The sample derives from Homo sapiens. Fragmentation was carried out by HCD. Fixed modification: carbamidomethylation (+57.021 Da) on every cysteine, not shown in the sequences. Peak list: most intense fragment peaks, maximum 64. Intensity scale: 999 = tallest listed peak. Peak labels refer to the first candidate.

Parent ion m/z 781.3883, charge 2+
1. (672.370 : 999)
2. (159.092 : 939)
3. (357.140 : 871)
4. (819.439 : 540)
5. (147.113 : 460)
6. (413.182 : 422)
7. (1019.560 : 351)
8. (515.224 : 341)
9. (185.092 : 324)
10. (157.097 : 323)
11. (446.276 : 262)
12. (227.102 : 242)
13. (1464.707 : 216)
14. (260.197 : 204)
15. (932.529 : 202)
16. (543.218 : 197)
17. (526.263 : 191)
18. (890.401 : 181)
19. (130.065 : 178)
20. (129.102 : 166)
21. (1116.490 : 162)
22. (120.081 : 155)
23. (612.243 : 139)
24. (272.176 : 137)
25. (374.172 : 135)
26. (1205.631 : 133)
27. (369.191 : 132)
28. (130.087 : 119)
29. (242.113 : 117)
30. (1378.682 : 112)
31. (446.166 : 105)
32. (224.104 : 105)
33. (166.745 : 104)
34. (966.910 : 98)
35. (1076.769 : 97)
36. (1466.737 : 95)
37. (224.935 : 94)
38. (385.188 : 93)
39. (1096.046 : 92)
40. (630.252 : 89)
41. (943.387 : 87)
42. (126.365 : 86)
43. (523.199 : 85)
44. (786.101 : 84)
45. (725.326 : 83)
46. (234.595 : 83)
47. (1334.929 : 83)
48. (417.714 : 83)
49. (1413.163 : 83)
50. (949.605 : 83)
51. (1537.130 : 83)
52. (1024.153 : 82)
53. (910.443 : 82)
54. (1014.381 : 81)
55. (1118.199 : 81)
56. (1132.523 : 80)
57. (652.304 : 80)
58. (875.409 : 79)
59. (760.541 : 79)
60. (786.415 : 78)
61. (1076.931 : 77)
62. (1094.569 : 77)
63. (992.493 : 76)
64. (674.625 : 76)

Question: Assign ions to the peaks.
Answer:
y1 +K 147.113
y2 +L 260.197
y3 +W 446.276
y5 +PE 672.370
y6 +F 819.439
y7 +I 932.529
y8 +S 1019.560
y9 +W 1205.631
y12 +SGD 1464.707
b2 +PS 185.092
b3 +G 242.113
b4 +D 357.140
b5 +W 543.218
b6 +S 630.252
b8 +IF 890.401
b10 +PE 1116.490
y1-H2O 129.102
y1-NH3 130.087
b3-H2O 224.104
b6-H2O 612.243
b7-H2O 725.326
a2 157.097
a5 515.224
int(PE) 227.102
int(FPE) 374.172
int(PEW) 413.182
int(SGDW) 446.166
int(PEWL) 526.263
immonium F 120.081
immonium W 159.092

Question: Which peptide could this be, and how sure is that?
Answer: {"PSGDWSIFPEWLK": 0.99}

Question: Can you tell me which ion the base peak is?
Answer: The m/z 672.370 peak is y5, meaning the last 5 residues (PEWLK), charge 1+.